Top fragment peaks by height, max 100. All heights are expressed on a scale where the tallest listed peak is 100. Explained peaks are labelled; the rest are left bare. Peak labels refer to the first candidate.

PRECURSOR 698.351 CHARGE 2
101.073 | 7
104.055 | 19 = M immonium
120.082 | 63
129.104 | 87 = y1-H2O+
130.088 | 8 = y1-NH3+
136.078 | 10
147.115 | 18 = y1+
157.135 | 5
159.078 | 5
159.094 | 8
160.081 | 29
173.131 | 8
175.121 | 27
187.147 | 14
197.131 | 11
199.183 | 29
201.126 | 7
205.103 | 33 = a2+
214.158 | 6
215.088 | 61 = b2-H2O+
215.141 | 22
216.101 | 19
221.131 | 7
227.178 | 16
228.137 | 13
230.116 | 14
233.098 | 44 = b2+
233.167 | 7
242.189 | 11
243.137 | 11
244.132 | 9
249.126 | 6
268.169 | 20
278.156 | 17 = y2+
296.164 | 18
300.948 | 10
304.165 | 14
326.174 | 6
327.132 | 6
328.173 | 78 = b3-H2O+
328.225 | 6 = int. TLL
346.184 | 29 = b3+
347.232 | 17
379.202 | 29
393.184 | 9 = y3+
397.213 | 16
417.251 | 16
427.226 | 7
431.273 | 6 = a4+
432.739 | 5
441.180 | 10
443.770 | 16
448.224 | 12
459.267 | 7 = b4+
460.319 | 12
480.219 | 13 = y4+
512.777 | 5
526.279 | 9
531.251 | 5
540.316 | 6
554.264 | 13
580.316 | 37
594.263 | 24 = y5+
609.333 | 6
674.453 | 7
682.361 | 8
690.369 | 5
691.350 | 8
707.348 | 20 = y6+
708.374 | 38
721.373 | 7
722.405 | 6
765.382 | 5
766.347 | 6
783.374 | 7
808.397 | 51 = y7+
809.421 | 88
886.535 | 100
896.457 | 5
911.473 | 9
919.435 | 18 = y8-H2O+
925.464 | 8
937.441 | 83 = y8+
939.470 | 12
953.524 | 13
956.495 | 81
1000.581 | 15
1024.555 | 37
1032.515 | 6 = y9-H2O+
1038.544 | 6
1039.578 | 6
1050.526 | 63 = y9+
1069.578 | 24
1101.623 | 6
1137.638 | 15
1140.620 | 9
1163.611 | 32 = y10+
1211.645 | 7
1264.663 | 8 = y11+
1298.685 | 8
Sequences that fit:
- MTLLETLNSDMK (90%)
Modifications: none; Formula: C58H102N14O21S2; Monoisotopic mass: 1394.6785 Da; Matched intensity: 38%; Cleavages seen: 11 of 11; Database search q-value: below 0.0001; Measured neutral mass: 1394.687 Da

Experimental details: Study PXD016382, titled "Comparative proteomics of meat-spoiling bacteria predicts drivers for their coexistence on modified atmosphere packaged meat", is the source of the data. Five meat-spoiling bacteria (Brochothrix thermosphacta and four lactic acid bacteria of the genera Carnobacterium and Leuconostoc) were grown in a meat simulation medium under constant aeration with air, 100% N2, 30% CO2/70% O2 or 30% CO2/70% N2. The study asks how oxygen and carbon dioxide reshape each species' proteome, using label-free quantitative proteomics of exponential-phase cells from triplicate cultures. Protein cleavage by trypsin. The mass spectrometer used was Q Exactive HF-X, with HCD as the fragmentation method.